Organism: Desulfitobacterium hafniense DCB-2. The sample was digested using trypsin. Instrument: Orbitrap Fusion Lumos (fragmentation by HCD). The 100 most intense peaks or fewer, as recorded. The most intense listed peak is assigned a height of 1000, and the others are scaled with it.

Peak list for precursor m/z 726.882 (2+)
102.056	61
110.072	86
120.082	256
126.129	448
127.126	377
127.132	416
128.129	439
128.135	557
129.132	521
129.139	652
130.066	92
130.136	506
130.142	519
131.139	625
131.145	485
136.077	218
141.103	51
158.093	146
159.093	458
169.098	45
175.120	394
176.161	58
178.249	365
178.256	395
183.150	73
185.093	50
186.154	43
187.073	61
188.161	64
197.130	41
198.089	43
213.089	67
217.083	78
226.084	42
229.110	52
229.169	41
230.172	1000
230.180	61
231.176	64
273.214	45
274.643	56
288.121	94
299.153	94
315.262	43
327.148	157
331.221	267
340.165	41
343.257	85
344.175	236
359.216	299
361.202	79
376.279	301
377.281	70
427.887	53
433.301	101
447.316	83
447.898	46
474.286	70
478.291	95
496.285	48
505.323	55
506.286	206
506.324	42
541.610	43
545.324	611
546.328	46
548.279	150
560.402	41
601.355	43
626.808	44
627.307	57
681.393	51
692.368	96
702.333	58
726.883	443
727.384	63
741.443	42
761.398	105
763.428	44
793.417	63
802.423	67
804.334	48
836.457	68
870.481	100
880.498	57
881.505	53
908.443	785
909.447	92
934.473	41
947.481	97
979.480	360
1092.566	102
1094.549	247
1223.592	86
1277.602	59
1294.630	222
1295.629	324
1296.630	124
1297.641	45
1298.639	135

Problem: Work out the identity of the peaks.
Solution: 175.120 is y1 | 361.202 is y2 | 474.286 is y3 | 545.324 is y4 | 761.398 is y6 | 947.481 is y7 | 1094.549 is y8 | 359.216 is b1 | 506.286 is b2 | 692.368 is b3 | 793.417 is b4 | 908.443 is b5 | 979.480 is b6 | 1092.566 is b7 | 158.093 is y1-NH3 | 344.175 is y2-NH3 | 331.221 is a1 | 478.291 is a2 | 726.883 is precursor++ | 187.073 is internal DA | 217.083 is internal TD | 288.121 is internal TDA | 120.082 is Imm-F | 159.093 is Imm-W | 230.172 is cleaved tag | 126.129 is reporter | 127.126 is reporter | 127.132 is reporter | 128.129 is reporter | 128.135 is reporter | 129.132 is reporter | 129.139 is reporter | 130.136 is reporter | 130.142 is reporter | 131.139 is reporter | 131.145 is reporter | 231.176 is cleaved tag iso1 | 546.328 is y4 iso1 | 727.384 is precursor++ iso1 | 909.447 is b5 iso1

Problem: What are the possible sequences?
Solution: [+229.1629]-Q[+0.9840]FWTDAIWR
How sure: confident
Also possible: n/a